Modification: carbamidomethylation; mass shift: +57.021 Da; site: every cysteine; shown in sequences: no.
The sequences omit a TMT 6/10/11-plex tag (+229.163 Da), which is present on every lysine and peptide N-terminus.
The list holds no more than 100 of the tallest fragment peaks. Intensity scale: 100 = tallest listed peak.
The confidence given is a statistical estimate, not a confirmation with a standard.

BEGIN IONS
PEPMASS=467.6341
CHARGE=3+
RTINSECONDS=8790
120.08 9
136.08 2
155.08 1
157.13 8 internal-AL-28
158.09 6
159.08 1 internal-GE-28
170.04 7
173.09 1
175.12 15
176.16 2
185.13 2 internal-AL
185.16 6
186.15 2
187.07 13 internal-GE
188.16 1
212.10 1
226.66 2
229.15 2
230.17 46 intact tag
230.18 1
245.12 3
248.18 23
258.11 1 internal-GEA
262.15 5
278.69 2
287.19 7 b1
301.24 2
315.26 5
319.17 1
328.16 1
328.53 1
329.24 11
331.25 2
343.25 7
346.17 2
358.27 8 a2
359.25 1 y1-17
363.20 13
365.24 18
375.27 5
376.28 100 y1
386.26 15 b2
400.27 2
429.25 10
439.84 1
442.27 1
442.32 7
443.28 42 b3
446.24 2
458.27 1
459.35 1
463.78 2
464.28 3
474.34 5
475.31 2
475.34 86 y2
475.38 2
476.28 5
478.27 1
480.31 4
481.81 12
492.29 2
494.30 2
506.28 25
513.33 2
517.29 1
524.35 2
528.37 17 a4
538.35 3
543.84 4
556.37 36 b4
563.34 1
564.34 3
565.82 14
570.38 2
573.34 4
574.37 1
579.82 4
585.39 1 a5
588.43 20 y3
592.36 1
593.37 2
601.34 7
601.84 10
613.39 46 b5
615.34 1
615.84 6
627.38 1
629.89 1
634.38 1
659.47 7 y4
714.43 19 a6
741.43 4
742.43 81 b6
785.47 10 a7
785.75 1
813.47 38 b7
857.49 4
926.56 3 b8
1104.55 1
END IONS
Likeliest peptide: GVGLGEALVK (0.99)
Monoisotopic mass: 1399.8804 Da
Error: +0.0 ppm
Bonds covered: 9 of 9
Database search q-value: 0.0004
From protein: RNA-binding protein 12B (RBM12B, Q8IXT5)
Location: 438-447
Species: Homo sapiens
Measured neutral mass: 1399.880 Da
Residues whose order the peaks leave open: none

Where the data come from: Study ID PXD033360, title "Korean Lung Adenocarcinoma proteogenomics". Derived from Homo sapiens. Sample conditions: material: lung tissue; clinical group: never-smoker lung adenocarcinoma without EGFR or ALK alteration; extract: tryptic peptides, high-pH reversed-phase fraction, global proteome; fraction: 9. Protease: trypsin. Fragment spectra were generated by HCD and measured on Q Exactive.